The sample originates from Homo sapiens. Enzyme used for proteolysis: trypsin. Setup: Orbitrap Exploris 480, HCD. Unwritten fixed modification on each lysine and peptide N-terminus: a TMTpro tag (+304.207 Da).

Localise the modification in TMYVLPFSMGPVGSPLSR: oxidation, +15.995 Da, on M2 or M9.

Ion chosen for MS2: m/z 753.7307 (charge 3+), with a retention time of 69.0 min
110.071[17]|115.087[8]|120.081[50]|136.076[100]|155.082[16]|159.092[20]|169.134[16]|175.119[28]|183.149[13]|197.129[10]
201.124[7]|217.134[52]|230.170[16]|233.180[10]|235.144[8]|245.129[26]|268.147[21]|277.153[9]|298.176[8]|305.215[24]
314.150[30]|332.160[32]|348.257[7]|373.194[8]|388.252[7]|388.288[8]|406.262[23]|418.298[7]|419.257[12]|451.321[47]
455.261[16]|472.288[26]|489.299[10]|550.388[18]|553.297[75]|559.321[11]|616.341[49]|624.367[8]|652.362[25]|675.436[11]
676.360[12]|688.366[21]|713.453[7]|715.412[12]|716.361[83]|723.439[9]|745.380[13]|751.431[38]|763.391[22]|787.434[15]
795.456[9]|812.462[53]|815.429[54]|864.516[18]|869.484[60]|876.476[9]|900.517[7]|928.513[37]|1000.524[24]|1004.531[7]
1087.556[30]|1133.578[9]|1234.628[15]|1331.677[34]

Position of the modification: M2. Written out: TM[Oxidation]YVLPFSMGPVGSPLSR. The ion evidence from b2 at 553.297, b3 at 716.361 and b4 at 815.429 matches a modified M2 and not a modification on M9.

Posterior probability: 99%
Annotated peaks:
imm. F	120.081
imm. Y	136.076
int GP	155.082
int PV-CO	169.134
y1	175.119
int PV	197.129
int LS	201.124
int PF-CO	217.134
int PF	245.129
int SPL	298.176
tag ion	305.215
int PFS-H2O	314.150
int PFS	332.160
b1	406.262
y4-NH3	455.261
y4	472.288
b2-CH4SO	489.299
b2	553.297
y5	559.321
y6	616.341
b3-CH4SO	652.362
a3	688.366
y7	715.412
b3	716.361
b4-CH4SO	751.431
a4	787.434
y8	812.462
b4	815.429
b5-CH4SO	864.516
y9	869.484
a5	900.517
b5	928.513
y10	1000.524
y11	1087.556
y12	1234.628
y13	1331.677